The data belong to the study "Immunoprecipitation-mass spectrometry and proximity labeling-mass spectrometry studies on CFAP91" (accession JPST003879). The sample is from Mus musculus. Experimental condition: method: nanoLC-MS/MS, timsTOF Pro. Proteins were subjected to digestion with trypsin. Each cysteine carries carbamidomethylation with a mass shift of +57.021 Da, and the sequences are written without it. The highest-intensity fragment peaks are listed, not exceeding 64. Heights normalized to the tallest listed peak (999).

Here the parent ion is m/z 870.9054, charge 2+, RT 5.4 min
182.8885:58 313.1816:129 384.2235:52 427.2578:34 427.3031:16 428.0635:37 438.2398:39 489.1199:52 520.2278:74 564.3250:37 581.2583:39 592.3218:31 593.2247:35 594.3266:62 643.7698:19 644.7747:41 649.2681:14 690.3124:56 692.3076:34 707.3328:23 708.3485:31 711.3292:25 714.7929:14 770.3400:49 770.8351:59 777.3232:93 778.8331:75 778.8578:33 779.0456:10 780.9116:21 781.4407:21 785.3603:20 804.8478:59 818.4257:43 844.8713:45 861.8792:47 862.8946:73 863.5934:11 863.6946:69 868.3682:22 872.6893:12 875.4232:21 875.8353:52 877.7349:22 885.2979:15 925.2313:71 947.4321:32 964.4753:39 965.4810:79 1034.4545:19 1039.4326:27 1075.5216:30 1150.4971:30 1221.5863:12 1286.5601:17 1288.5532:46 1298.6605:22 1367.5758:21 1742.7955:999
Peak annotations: 520.2278 y4, 649.2681 y5, 777.3232 y6, 947.4321 y8, 1034.4545 y9, 1286.5601 y11, 643.7698 y11(2+), 778.8578 y14(2+), 313.1816 b3, 384.2235 b4, 592.3218 b6, 964.4753 b10, 1221.5863 b12, 770.3400 y14-NH3(2+), 438.2398 b5-NH3, 690.3124 b7-NH3, 875.4232 b9-H2O, 1075.5216 b11-NH3, 564.3250 a6, 770.8351 y14-NH3(2+) M+1
Putative peptide: AIQAAHDSVAQEGQCR - 99%
Molecular formula: C69H113N25O26S; Error: -2.7 ppm; Intensity explained: 26%; Bonds covered: 10 of 15; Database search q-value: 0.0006; Protein match: Ubiquitin carboxyl-terminal hydrolase isozyme L1 (Uchl1, Q9R0P9); Termini: one end was not made by the enzyme; Residues whose order the peaks leave open: A1-I2, V9-A10, G13-R16